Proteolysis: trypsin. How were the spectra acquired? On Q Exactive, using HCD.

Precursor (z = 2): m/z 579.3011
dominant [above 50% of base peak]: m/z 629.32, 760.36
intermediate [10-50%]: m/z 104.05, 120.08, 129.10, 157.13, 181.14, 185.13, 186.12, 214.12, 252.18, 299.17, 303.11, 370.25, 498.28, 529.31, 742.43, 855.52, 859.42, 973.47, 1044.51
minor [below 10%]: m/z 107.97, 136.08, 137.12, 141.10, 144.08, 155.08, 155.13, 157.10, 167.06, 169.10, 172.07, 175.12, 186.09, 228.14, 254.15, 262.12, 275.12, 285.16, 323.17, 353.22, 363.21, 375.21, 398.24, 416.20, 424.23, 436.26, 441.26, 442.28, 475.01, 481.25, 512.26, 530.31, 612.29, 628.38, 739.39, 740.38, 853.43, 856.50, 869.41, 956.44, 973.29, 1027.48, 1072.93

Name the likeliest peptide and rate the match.
LANVMMGPYR(+6.02), probability 0.99

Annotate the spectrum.
y1 181.14; y3 441.26; y4 498.28; y5 629.32; y6 760.36; y7 859.42; y8 973.47; y9 1044.51; b2 185.13; b3 299.17; b4 398.24; y3-NH3 424.23; y4-NH3 481.25; y5-NH3 612.29; y8-NH3 956.44; y9-NH3 1027.48; b5-NH3 512.26; a2 157.13; a4 370.25; int. GP 155.08; int. AN 186.09; int. NV-CO 186.12; int. NV 214.12; int. ANV 285.16; int. ANVM 416.20; imm(M) 104.05; imm(Y) 136.08